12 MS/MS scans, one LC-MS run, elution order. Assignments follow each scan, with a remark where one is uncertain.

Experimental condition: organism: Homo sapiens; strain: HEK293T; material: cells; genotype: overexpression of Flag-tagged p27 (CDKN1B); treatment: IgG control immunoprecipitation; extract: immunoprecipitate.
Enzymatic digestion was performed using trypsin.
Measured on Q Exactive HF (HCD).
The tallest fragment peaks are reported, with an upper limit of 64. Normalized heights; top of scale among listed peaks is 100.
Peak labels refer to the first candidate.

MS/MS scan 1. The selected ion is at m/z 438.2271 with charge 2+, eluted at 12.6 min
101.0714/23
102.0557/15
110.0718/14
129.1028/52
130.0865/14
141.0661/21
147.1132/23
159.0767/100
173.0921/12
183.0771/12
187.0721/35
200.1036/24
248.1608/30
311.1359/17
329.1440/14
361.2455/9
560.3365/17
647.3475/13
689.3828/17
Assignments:
147.1132 y1
248.1608 y2
361.2455 y3
560.3365 y5
689.3828 y6
187.0721 b2
129.1028 y1-H2O
130.0865 y1-NH3
159.0767 a2
200.1036 int AQ
311.1359 int EAQ-H2O
329.1440 int EAQ
101.0714 imm. Q
102.0557 imm. E
Best match: DAEAQITK (firm)
Formula: C36H62N10O15; Matched intensity: 84%

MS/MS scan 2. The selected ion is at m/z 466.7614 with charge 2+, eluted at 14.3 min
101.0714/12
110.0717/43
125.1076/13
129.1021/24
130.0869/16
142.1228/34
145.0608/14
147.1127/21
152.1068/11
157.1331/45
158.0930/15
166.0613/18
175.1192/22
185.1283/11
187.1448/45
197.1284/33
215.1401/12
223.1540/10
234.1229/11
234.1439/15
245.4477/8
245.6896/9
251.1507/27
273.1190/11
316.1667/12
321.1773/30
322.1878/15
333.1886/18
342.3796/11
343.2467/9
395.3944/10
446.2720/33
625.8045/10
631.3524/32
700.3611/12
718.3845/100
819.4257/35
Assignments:
175.1192 y1
333.1886 y3
446.2720 y4
631.3524 y6
718.3845 y7
819.4257 y8
215.1401 b2
158.0930 y1-NH3
197.1284 b2-H2O
187.1448 a2
145.0608 int SG
273.1190 int SGQ
101.0714 imm. Q
Best match: LTSGQLGTR (firm)
Formula: C38H69N13O14; Matched intensity: 47%

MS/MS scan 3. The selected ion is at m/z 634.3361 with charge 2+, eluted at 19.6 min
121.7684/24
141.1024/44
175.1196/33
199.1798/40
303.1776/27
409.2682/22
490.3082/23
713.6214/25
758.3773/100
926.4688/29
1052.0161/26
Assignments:
175.1196 y1
303.1776 y2
758.3773 y6
926.4688 y8
199.1798 a2
Best match: LLDPAPTQEQR (good)
Formula: C54H90N16O19; Matched intensity: 58%

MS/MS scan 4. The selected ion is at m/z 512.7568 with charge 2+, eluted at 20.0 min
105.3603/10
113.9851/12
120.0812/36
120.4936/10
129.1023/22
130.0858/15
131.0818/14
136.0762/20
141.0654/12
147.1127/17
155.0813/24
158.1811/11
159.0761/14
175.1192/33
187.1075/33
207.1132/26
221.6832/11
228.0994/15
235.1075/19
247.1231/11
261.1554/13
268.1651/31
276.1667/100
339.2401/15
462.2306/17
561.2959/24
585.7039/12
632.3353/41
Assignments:
175.1192 y1
276.1667 y2
462.2306 y4
561.2959 y5
632.3353 y6
159.0761 b2
141.0654 b2-H2O
228.0994 b3-H2O
131.0818 a2
207.1132 int SF-CO
235.1075 int SF
120.0812 imm. F
Best match: GTSFAVADTR (firm)
Formula: C43H69N13O16; Matched intensity: 57%

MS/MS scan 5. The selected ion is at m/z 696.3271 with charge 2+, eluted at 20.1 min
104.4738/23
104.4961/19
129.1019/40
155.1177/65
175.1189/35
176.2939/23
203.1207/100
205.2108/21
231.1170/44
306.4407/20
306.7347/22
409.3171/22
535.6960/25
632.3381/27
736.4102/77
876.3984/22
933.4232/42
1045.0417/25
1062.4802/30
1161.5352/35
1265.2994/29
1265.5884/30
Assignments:
175.1189 y1
632.3381 y5
876.3984 y7
933.4232 y8
1062.4802 y9
1161.5352 y10
231.1170 b2
203.1207 a2
Best match: VMVEGEDETQVR (firm)
Formula: C56H94N16O23S; Matched intensity: 43%

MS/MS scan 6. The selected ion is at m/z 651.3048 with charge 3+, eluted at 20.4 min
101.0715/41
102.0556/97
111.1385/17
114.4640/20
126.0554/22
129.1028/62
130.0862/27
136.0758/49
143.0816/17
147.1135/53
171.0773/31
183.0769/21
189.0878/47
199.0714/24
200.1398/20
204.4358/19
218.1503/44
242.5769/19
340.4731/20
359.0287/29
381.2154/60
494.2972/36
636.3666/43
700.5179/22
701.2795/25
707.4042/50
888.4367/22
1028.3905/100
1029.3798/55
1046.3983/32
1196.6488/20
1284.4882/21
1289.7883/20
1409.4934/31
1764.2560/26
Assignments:
147.1135 y1
218.1503 y2
381.2154 y3
494.2972 y4
636.3666 y6
707.4042 y7
1046.3983 b10
129.1028 y1-H2O
130.0862 y1-NH3
200.1398 y2-H2O
199.0714 b2-H2O
1028.3905 b10-H2O
1029.3798 b10-NH3
102.0556 a1
189.0878 a2
143.0816 int AA
101.0715 imm. Q
136.0758 imm. Y
Best match: ESEEARGDGDAQAAAIYAK (good)
Formula: C80H126N24O33; Matched intensity: 69%

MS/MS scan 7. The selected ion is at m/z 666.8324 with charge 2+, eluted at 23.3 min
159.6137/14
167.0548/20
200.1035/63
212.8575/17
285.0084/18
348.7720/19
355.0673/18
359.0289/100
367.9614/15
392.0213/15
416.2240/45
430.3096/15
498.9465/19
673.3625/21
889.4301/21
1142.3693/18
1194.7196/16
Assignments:
416.2240 y4
673.3625 y7
889.4301 y9
200.1035 b2
Best match: AQMLTDSAVPGSR (good)
Formula: C54H93N17O20S; Matched intensity: 33%

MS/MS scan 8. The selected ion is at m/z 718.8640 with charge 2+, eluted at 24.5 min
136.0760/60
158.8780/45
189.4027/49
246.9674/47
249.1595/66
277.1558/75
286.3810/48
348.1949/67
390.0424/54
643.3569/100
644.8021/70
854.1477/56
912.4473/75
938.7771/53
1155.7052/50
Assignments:
643.3569 y6
277.1558 b2
348.1949 b3
912.4473 y9-CH4SO
249.1595 a2
136.0760 imm. Y
Best match: LYAIADM(ox)PAATQR (good)
Formula: C62H101N17O20S; Matched intensity: 48%

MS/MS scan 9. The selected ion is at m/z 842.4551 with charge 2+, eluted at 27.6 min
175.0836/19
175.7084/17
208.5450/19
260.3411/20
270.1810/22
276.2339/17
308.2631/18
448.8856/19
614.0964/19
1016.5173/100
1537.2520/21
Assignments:
1016.5173 y9
270.1810 b3
Best match: VGIIEGVPTTTNAQQR (tentative)

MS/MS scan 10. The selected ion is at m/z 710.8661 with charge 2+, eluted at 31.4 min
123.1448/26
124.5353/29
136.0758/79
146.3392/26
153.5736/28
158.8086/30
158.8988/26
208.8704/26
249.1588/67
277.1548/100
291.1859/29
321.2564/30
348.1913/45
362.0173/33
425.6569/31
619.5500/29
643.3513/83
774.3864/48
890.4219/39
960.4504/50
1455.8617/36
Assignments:
643.3513 y6
774.3864 y7
960.4504 y9
277.1548 b2
348.1913 b3
249.1588 a2
136.0758 imm. Y
Best match: LYAIADMPAATQR (good)
Formula: C62H101N17O19S; Matched intensity: 53%

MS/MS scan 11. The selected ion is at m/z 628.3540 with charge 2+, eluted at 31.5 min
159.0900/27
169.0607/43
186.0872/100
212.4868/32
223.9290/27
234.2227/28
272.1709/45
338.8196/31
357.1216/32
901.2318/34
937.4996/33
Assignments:
272.1709 y2
186.0872 b2
169.0607 b2-NH3
Best match: GQLDATTLAIPR (tentative)

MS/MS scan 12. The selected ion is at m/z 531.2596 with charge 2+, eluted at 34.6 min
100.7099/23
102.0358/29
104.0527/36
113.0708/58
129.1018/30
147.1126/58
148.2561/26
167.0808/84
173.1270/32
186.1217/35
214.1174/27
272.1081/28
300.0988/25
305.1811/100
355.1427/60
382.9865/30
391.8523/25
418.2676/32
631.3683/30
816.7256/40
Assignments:
147.1126 y1
305.1811 y3
418.2676 y4
631.3683 y6
300.0988 b3
129.1018 y1-H2O
272.1081 a3
104.0527 imm. M
Best match: (pyro)-QMGMNVISAK (firm)
Formula: C44H76N12O14S2; Matched intensity: 42%